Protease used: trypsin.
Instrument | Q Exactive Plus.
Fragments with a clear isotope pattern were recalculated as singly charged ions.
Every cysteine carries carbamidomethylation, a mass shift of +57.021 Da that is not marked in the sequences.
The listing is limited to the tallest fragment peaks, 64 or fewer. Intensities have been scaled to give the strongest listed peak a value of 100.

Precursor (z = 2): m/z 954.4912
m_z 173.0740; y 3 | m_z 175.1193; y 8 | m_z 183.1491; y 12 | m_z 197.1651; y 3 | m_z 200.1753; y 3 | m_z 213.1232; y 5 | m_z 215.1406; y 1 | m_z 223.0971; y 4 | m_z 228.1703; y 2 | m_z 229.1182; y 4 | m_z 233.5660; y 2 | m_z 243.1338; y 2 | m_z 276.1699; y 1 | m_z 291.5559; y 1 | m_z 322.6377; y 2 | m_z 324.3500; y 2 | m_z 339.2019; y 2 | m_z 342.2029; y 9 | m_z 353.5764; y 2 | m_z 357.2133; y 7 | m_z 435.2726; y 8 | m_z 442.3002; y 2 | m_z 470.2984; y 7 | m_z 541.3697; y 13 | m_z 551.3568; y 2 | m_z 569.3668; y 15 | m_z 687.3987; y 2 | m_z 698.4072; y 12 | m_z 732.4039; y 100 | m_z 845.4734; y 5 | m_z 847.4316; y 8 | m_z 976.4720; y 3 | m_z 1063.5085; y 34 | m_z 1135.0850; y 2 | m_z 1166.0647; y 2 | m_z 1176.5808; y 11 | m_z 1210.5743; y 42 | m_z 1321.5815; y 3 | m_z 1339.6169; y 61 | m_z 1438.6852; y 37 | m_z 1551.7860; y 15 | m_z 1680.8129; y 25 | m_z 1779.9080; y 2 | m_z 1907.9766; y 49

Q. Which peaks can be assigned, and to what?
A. 175.1193 = y1 +R | 435.2726 = y3 +FI | 732.4039 = y6 +PAE | 847.4316 = y7 +D | 976.4720 = y8 +E | 1063.5085 = y9 +S | 1210.5743 = y10 +F | 1339.6169 = y11 +E | 1438.6852 = y12 +V | 1680.8129 = y14 +EL | 228.1703 = b2 +KV | 357.2133 = b3 +E | 470.2984 = b4 +L | 569.3668 = b5 +V | 698.4072 = b6 +E | 845.4734 = b7 +F | 1176.5808 = b10 +SED | 339.2019 = b3-H2O | 551.3568 = b5-H2O | 200.1753 = a2 | 442.3002 = a4 | 541.3697 = a5 | 1907.9766 = prec | 215.1406 = EL-CO internal | 229.1182 = VE internal | 243.1338 = EL internal | 342.2029 = VEL internal

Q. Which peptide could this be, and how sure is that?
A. KVELVEFSEDPAEFIR (secure)

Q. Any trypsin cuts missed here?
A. Cleavage was missed after K1, for a total of 1.

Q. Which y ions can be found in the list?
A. y1, y3, y6, y7, y8, y9, y10, y11, y12 and y14.

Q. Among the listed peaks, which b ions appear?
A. b2, b3, b4, b5, b6, b7 and b10.

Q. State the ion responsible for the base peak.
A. The m/z 732.4039 peak is y6, meaning the last 6 residues (PAEFIR), charge 1+.